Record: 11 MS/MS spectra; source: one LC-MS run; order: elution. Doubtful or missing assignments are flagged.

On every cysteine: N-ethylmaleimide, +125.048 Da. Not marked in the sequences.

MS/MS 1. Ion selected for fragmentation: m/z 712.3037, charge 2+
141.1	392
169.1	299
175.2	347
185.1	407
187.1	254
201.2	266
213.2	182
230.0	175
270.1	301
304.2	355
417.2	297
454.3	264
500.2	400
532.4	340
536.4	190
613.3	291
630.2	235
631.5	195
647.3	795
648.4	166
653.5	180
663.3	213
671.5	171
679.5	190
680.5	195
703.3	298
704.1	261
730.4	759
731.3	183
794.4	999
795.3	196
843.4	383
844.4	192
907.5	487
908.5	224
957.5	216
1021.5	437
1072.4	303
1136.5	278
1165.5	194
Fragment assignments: y1 +R = 175.2; y2 +E = 304.2; y3 +I = 417.2; y4 +D = 532.4; y5 +D = 647.3; y6 +M[Oxidation] = 794.4; y7 +L = 907.5; y7++ = 454.3; y8 +N = 1021.5; y9 +D = 1136.5; b2 +[Acetyl]-GS = 187.1; b2-H2O = 169.1; b3-H2O = 270.1; b5-NH3 = 500.2; b6-NH3 = 613.3; prec-H2O++ = 703.3; y5 iso1 = 648.4; y6 iso1 = 795.3; y7 iso1 = 908.5
Assignment: [Acetyl]-GSTDNLM[Oxidation]DDIER
Estimated probability: 60%
Not ruled out: -

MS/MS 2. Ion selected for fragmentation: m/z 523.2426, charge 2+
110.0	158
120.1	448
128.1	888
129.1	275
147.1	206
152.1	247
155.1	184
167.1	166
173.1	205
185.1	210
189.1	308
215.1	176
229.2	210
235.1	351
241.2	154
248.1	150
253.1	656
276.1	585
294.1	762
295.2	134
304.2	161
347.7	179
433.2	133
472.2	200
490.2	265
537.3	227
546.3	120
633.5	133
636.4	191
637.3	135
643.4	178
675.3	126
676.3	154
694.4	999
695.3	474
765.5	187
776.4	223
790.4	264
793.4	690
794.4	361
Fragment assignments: y2 +M[Oxidation]S = 253.1; b2 +[Acetyl]-HN = 294.1; b4 +PV = 490.2; b6 +FG = 694.4; b6++ = 347.7; b7 +V = 793.4; y2-H2O = 235.1; b2-H2O = 276.1; b4-H2O = 472.2; b6-H2O = 676.3; b7-NH3 = 776.4; a1 = 152.1; imm. H = 110.0; imm. F = 120.1; b6 iso1 = 695.3; b7 iso1 = 794.4
Assignment: [Acetyl]-HNPVFGVM[Oxidation]S
Estimated probability: 65%
Not ruled out: -

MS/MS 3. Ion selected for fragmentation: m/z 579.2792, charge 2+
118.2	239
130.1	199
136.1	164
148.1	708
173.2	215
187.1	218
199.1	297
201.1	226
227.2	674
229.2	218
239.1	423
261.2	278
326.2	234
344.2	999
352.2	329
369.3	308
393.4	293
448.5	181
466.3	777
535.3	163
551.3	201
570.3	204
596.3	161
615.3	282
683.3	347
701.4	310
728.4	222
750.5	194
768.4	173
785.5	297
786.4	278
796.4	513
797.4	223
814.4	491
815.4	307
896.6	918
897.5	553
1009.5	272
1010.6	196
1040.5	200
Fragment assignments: y1 +V = 118.2; y3 +PE = 344.2; b2 +SL = 201.1; b6 = 701.4; b7 +I = 814.4; b9 +PE = 1040.5; y2-H2O = 229.2; y3-H2O = 326.2; b6-H2O = 683.3; b7-H2O = 796.4; a2 = 173.2; prec-H2O++ = 570.3; b7-H2O iso1 = 797.4; b7 iso1 = 815.4
Assignment: SLM[Oxidation]DHTIPEV
Estimated probability: 80%
Not ruled out: -

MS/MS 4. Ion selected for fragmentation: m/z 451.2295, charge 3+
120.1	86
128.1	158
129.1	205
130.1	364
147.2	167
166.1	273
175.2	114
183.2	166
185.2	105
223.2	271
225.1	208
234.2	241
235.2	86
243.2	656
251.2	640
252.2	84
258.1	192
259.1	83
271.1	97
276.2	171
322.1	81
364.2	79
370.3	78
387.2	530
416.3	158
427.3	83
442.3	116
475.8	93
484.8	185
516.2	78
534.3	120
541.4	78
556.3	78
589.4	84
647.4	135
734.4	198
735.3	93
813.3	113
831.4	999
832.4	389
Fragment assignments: y1 +K = 147.2; y2 +E = 276.2; y4 +EE = 534.3; y5 +L = 647.4; y6 +S = 734.4; y7 +P = 831.4; y7++ = 416.3; y8++ +H = 484.8; y9++ +L = 541.4; b2 +[Acetyl]-DL = 271.1; y1-H2O = 129.1; y2-H2O = 258.1; y3-H2O = 387.2; y4-H2O = 516.2; y8-H2O++ = 475.8; a1 = 130.1; a2 = 243.2; y6 iso1 = 735.3; y7 iso1 = 832.4
Assignment: [Acetyl]-DLLHPSLEEEK
Estimated probability: 85%
Not ruled out: -
Share of listed intensity explained: 60%

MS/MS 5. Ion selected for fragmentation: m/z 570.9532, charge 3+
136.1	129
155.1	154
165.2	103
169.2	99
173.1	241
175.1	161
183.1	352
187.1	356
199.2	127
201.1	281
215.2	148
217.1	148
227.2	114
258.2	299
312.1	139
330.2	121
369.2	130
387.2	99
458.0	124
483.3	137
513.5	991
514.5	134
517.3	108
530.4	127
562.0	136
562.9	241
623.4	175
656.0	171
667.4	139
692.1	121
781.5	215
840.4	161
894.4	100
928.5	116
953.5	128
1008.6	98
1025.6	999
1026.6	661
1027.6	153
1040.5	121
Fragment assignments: y1 +R = 175.1; y4 +EIL = 530.4; y5 +H = 667.4; y6 +N = 781.5; y7 +F = 928.5; y8 +P = 1025.6; y8++ = 513.5; y9++ +V = 562.9; b2 +[Acetyl]-AS = 201.1; b3 +E = 330.2; y8-NH3 = 1008.6; b2-H2O = 183.1; b3-H2O = 312.1; a2 = 173.1; y11++ or b12++ = 656.0; y8 iso1 = 1026.6
Assignment: [Acetyl]-ASEAGEVPFNHEILR
Estimated probability: 85%
Not ruled out: -
Share of listed intensity explained: 59%

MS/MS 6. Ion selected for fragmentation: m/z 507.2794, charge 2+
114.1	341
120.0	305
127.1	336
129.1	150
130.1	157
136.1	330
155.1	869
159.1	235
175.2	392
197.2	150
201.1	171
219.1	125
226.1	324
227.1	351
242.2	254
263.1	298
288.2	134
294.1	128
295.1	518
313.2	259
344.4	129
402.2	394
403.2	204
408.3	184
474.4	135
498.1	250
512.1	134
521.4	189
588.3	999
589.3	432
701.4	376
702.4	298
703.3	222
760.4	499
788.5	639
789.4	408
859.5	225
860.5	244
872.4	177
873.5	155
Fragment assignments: y1 +R = 175.2; y2 +L = 288.2; y4 +GG = 402.2; y5 +W = 588.3; y6 +L = 701.4; y7 +S = 788.5; y8 +A = 859.5; b2 +[Delta:H(2)C(2)]-AG = 155.1; b3 +A = 226.1; b4 +S = 313.2; b5-H2O = 408.3; a2 = 127.1; b4-H2O or y5++ = 295.1; imm. W = 159.1; y5 iso1 = 589.3; y7 iso1 = 789.4
Assignment: [Delta:H(2)C(2)]-AGASLWGGLR
Estimated probability: 80%
Not ruled out: -

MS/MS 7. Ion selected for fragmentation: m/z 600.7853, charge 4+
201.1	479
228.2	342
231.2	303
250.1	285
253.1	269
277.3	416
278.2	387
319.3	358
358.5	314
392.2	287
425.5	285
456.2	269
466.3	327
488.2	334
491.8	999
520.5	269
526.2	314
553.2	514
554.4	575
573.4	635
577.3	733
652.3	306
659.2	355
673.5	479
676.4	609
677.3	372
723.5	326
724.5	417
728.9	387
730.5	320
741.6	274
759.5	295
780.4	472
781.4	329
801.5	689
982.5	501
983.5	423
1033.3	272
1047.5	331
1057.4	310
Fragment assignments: y3 +N[Deamidated]GK = 319.3; y4 +H = 456.2; y5 +P = 553.2; y5++ = 277.3; y7 +IN = 780.4; y9 +NY = 1057.4; b2 +KV = 228.2; b5 +FSD = 577.3; b6 +V = 676.4; b17-NH3++ = 1033.3
Assignment: KVFSDVM[Oxidation]EDLYNYINPHN[Deamidated]GK
Estimated probability: 95%
Not ruled out: -
Share of listed intensity explained: 27%
From protein: Ribonucleoside-diphosphate reductase large subunit (RRM1, P23921)
Organism: Homo sapiens

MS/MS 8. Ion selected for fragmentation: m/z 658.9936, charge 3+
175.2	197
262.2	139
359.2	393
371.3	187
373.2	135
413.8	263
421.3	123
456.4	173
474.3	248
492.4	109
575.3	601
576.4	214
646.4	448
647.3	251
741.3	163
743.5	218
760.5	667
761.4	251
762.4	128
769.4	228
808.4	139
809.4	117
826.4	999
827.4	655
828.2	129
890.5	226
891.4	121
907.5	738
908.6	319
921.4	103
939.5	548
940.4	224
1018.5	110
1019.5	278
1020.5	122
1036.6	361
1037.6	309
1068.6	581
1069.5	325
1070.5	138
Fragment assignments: y1 +R = 175.2; y3 +AL = 359.2; y4 +D = 474.3; y5 +T = 575.3; y6 +A = 646.4; y7 +N = 760.5; y8 +F = 907.5; y9 +E = 1036.6; b3 +[Acetyl]-IQH = 421.3; b7 = 769.4; b8 +G = 826.4; b8++ = 413.8; b9 +I = 939.5; b10 +E = 1068.6; y8-NH3 = 890.5; y9-H2O = 1018.5; y9-NH3 = 1019.5; b8-H2O = 808.4; y5 iso1 = 576.4; y6 iso1 = 647.3; y7 iso1 = 761.4; b8 iso1 = 827.4; y8-NH3 iso1 = 891.4; y8 iso1 = 908.6; b9 iso1 = 940.4; y9-NH3 iso1 = 1020.5; b10 iso1 = 1069.5
Assignment: [Acetyl]-IQHGSGFGIEFNATDALR
Estimated probability: 65%
Not ruled out: -

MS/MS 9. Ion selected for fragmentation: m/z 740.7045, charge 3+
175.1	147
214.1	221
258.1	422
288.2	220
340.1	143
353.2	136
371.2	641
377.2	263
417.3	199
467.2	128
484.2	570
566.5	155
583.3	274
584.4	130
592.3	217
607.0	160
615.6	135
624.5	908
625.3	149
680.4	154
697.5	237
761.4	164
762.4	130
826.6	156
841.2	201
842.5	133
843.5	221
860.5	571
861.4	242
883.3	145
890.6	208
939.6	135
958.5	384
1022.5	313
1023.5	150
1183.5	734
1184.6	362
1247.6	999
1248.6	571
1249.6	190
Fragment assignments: y1 +R = 175.1; y2 +L = 288.2; y3 +E = 417.3; y6 +TQD = 761.4; y8 +NM[Oxidation] = 1022.5; y10 +PQ = 1247.6; y10++ = 624.5; b2 +[Acetyl]-TN = 258.1; b3 +L = 371.2; b4 +I = 484.2; b5 +V = 583.3; b6 +N = 697.5; b7 +Y = 860.5; b3-H2O = 353.2; b4-NH3 = 467.2; b6-NH3 = 680.4; b7-H2O = 842.5; b7-NH3 = 843.5; b5 iso1 = 584.4; b7 iso1 = 861.4; y8 iso1 = 1023.5; y10 iso1 = 1248.6
Assignment: [Acetyl]-TNLIVNYLPQNM[Oxidation]TQDELR
Estimated probability: 80%
Not ruled out: -

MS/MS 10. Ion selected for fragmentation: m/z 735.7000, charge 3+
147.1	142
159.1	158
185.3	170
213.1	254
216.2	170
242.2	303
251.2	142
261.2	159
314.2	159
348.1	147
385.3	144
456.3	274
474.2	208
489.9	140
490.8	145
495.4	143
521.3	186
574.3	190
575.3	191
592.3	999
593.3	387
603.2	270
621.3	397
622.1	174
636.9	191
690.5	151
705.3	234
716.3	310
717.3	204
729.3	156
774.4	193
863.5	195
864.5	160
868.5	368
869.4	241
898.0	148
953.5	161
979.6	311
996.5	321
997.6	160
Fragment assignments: y1 +K = 147.1; y2 +N = 261.2; y3 +S = 348.1; y4 +F = 495.4; y5 +P = 592.3; y6 +L = 705.3; y7 +Y = 868.5; y8 +Q = 996.5; b4 = 474.2; b5 +F = 621.3; y5-H2O = 574.3; y5-NH3 = 575.3; b2-H2O = 213.1; b6-H2O = 716.3; y5 iso1 = 593.3; b5 iso1 = 622.1; y7 iso1 = 869.4; y8 iso1 = 997.6
Assignment: [Acetyl]-TSQDFLFSQLQYLPFSNK
Estimated probability: 85%
Not ruled out: -
Share of listed intensity explained: 55%
From protein: Nuclear pore complex protein Nup205 (NUP205, Q92621)
Organism: Homo sapiens

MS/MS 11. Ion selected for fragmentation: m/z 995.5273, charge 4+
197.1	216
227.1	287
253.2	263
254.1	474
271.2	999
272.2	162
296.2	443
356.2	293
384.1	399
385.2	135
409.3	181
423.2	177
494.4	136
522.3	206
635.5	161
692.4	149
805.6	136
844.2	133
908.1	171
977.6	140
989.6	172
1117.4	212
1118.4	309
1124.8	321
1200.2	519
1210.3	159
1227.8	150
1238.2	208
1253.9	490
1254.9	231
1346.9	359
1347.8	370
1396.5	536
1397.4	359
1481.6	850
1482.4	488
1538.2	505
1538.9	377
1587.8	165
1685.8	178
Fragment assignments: y15++ = 908.1; y19++ = 1117.4; y21++ +SV = 1210.3; y22++ +S = 1253.9; y23++ +W = 1346.9; y24++ +V = 1396.5; y26++ +GI = 1481.6; y27++ +I = 1538.2; y28++ +V = 1587.8; b2 +[Acetyl]-NN = 271.2; b3 +I = 384.1; b2-H2O = 253.2; b2-NH3 = 254.1; a3 = 356.2; y30++ or y14 = 1685.8; b3 iso1 = 385.2
Assignment: [Acetyl]-NNIPEPVVIGIVWSSVMSTVEWNKKEELVAEQAIK
Estimated probability: 35%
Not ruled out: -

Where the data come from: Species listed for the study: Homo sapiens and Mus musculus. The sample: extract: in-gel tryptic digest. Proteins were proteolysed with trypsin. The mass spectrometer used was Orbitrap Fusion Lumos, with HCD as the fragmentation method. The fragment scans are low resolution (about ±0.5 m/z).